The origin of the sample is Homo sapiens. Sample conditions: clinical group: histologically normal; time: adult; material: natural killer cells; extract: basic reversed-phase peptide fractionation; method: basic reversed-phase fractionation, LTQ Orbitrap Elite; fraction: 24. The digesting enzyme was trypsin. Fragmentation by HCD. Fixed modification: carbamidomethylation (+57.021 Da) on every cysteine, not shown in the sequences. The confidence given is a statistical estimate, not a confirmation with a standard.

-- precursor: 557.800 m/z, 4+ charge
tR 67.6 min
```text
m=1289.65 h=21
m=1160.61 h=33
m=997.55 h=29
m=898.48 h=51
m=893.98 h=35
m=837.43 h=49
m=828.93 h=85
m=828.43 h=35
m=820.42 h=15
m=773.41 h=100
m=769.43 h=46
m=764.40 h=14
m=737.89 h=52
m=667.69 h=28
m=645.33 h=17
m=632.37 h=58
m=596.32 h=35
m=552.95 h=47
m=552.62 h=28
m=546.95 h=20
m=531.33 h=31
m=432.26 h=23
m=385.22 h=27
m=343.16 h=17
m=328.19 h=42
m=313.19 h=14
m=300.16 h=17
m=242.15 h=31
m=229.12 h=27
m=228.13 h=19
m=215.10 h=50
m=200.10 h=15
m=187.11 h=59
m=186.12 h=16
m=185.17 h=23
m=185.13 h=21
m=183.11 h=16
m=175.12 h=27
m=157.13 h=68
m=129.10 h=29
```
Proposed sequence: [Carbamyl]-ALDVIQAGKEYVEHTVKER, 99%
Modifications: carbamylation on the N-terminus | Calculated monoisotopic mass: 2227.1597 Da | Matched intensity: 79% | Bond coverage: 15 of 18 | Protein: DnaJ homolog subfamily C member 8 (DNAJC8, O75937) | Position in protein: 119-137 | Protein's organism: Homo sapiens | Observed mass: 2227.171 Da | Order taken from the database: A1-L2, G8-K9, K17-E18
Marked peaks:
- y1, 175.12
- internal GK, 186.12
- internal DV-CO, 187.11
- internal QA, 200.10
- internal DV, 215.10
- b2, 228.13
- internal LD, 229.12
- internal IQ, 242.15
- internal IQA, 313.19
- internal LDV, 328.19
- b3, 343.16
- y6^2+, 385.22
- y3, 432.26
- y4, 531.33
- y15^3+, 596.32
- y5, 632.37
- y10^2+, 645.33
- y17^3+, 667.69
- y12^2+, 737.89
- y13-H2O^2+, 764.40
- y6, 769.43
- y13^2+, 773.41
- y14-H2O^2+, 828.43
- y14-NH3^2+, 828.93
- y14^2+, 837.43
- y15^2+, 893.98
- y7, 898.48
- y8, 997.55
- y9, 1160.61
- y10, 1289.65